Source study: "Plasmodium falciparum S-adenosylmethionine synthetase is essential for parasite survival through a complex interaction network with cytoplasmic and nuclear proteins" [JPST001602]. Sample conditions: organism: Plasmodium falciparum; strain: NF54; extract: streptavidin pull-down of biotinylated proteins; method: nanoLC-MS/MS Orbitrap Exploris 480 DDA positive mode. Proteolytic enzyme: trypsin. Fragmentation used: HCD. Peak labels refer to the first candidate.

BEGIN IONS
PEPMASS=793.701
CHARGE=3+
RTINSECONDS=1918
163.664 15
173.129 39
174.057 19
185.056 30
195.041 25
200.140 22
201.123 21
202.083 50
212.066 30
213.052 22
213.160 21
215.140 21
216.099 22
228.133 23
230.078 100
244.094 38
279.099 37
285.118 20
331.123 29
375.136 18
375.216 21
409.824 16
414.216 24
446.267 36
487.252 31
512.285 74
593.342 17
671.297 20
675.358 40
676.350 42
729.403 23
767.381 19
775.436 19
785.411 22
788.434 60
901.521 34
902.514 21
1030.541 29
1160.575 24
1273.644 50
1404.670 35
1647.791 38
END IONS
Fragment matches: 202.083 is a2, 212.066 is b2-H2O, 213.052 is b2-NH3, 216.099 is NT internal, 230.078 is b2, 244.094 is NE internal, 331.123 is b3, 375.136 is NEM internal, 414.216 is IYH internal, 512.285 is y4, 675.358 is y5, 767.381 is y12++, 788.434 is y6, 901.521 is y7, 1030.541 is y8, 1273.644 is y10, 1404.670 is y11, 1647.791 is y13
Top hit: DNTSSNINEMNEEIIYHIDK
How sure: very strong
Alternatives: n/a
Mods: none; Formula: C99H155N27O39S; Monoisotopic mass: 2378.0696 Da; Matched intensity: 55%; Bonds covered: 11 of 19; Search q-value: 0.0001; Residues the ladder does not order: D1-N2, S4-I7, N11-E12, H17-K20